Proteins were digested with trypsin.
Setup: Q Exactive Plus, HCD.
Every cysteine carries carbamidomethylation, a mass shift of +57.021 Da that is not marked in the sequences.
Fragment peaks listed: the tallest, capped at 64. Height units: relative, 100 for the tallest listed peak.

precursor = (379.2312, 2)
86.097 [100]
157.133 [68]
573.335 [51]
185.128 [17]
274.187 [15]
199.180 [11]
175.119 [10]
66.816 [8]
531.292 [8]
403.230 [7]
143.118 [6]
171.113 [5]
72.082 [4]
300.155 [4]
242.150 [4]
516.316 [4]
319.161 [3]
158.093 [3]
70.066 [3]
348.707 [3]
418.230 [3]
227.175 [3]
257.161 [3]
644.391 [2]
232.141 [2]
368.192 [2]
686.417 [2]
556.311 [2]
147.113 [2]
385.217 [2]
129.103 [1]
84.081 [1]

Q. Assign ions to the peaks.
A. 175.119 = y1, 274.187 = y2, 403.230 = y3, 516.316 = y4, 573.335 = y5, 686.417 = y6, 185.128 = b2, 242.150 = b3, 158.093 = y1-NH3, 257.161 = y2-NH3, 385.217 = y3-H2O, 556.311 = y5-NH3, 157.133 = a2, 143.118 = internal LG-CO, 171.113 = internal LG, 300.155 = internal GIE, 72.082 = imm V, 86.097 = imm L/I

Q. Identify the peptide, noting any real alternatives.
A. ALGIEVR [very high, 99%]

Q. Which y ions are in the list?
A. y1, y2, y3, y4, y5 and y6.